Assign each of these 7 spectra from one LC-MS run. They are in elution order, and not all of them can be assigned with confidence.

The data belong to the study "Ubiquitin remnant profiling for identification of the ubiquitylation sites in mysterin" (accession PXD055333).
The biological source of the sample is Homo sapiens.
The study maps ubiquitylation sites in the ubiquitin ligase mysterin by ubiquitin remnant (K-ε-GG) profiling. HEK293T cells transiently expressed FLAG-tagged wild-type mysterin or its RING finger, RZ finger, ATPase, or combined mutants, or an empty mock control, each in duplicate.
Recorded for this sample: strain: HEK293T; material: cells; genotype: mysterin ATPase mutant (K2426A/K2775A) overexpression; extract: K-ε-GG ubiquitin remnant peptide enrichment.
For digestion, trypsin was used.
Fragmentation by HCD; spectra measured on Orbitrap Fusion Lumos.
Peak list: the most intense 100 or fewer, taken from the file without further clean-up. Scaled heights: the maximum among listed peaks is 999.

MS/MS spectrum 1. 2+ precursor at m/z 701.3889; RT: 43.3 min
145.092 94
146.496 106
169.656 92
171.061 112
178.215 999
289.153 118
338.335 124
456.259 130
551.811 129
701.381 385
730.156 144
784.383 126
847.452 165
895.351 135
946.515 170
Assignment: GGK(+114.04)VVLDQTGVSK (confidence 60%); else something else (confidence 40%)
Precursor neutral mass: 1400.763 Da
Explained peaks: [(456.259, "b4"), (847.452, "y8"), (946.515, "y9")]

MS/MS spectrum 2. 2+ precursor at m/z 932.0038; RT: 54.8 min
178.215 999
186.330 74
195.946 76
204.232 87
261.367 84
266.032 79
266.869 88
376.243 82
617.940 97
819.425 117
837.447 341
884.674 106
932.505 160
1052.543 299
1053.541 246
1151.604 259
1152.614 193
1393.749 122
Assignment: ILNEK(+114.04)VNTPTTTVYR (confidence 90%)
Mass error: +1.8 ppm; Backbone bonds with an ion: 4 of 14; Precursor neutral mass: 1861.993 Da
Explained peaks: [(819.425, "y7-H2O"), (837.447, "y7"), (1052.543, "y9"), (1053.541, "y9 isotope"), (1151.604, "y10"), (1152.614, "y10 isotope"), (1393.749, "y11")]

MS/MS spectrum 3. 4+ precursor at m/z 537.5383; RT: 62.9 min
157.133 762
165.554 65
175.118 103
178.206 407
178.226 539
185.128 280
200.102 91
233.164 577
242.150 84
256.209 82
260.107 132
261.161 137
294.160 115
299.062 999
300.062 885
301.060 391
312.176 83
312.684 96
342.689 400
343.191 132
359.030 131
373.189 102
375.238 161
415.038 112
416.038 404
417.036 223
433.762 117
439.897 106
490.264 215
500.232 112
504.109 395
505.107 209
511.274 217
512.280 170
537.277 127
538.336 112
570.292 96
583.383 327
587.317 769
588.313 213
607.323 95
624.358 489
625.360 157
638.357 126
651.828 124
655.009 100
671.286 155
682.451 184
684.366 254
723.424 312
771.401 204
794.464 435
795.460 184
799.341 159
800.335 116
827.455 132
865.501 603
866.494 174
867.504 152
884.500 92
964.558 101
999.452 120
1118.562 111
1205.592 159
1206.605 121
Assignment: AIAGGDEK(+114.04)GAAQVAAVLAQHR (confidence 90%)
Mass error: -0.1 ppm; Backbone bonds with an ion: 9 of 20; Precursor neutral mass: 2146.124 Da
Explained peaks: [(157.133, "a2"), (175.118, "y1"), (185.128, "b2"), (200.102, "internal GAA"), (242.150, "internal IAG"), (312.176, "y2"), (312.684, "y5++"), (511.274, "y4"), (607.323, "y5-NH3"), (624.358, "y5"), (625.360, "y5 isotope"), (655.009, "y19+++"), (723.424, "y6"), (794.464, "y7"), (865.501, "y8"), (964.558, "y9")]

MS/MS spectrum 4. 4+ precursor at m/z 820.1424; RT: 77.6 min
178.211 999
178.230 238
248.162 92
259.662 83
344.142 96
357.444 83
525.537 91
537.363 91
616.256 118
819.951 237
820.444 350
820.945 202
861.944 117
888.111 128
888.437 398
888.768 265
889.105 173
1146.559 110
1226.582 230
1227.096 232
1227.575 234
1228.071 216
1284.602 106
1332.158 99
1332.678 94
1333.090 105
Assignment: LDDTGNPIC(+57.02)SC(+57.02)QPVHTFFGGPTC(+57.02)K(+114.04)LLTK (confidence 60%); else something else (confidence 40%)
Precursor neutral mass: 3276.540 Da
Explained peaks: [(248.162, "y2"), (344.142, "b3"), (616.256, "b6"), (888.111, "y22+++"), (1146.559, "y19++"), (1226.582, "y20++")]

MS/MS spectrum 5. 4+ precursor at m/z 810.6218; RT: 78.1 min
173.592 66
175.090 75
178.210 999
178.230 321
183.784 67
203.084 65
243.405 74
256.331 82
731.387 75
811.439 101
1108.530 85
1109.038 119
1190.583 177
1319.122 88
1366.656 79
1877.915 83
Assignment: MAADDVEEYMIERPEPEFQDLNEK(+114.04)AR (confidence 60%); else something else (confidence 40%)
Precursor neutral mass: 3238.458 Da
Explained peaks: [(175.090, "a2"), (203.084, "b2"), (731.387, "y5"), (1108.530, "y17++"), (1109.038, "y17++ isotope"), (1319.122, "y20++")]

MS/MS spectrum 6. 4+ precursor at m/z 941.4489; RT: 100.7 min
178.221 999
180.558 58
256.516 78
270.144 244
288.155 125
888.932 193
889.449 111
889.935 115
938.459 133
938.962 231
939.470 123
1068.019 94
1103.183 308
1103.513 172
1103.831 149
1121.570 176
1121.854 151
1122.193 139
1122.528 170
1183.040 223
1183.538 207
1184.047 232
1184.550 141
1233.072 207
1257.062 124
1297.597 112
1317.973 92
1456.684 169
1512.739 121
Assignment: STVIGPGELWMQVDDC(+57.02)VVAQNM(+15.99)HELFLEK(+114.04)MR (confidence 30%); else STVIGPGELWMQVDDC(+57.02)VVAQNMHELFLEK(+114.04)M(+15.99)R (confidence 30%); else something else (confidence 40%)
Precursor neutral mass: 3761.766 Da
Explained peaks under the best match: [(270.144, "b3-H2O"), (288.155, "b3"), (888.932, "y13++"), (938.459, "y14++"), (938.962, "y14++ isotope"), (939.470, "y14++ 2nd isotope"), (1068.019, "y16++"), (1183.040, "y18++"), (1183.538, "y18++ isotope"), (1184.047, "y18++ 2nd isotope"), (1184.550, "y18++ 3rd isotope")]

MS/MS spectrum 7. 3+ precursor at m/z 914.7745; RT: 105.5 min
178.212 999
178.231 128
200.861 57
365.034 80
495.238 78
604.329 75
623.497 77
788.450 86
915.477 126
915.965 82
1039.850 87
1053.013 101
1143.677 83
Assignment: TGYAFVDC(+57.02)PDESWALK(+114.04)AIEALSGK (confidence 60%); else something else (confidence 40%)
Precursor neutral mass: 2741.302 Da
Explained peaks: [(604.329, "y6"), (788.450, "y8"), (1143.677, "y10")]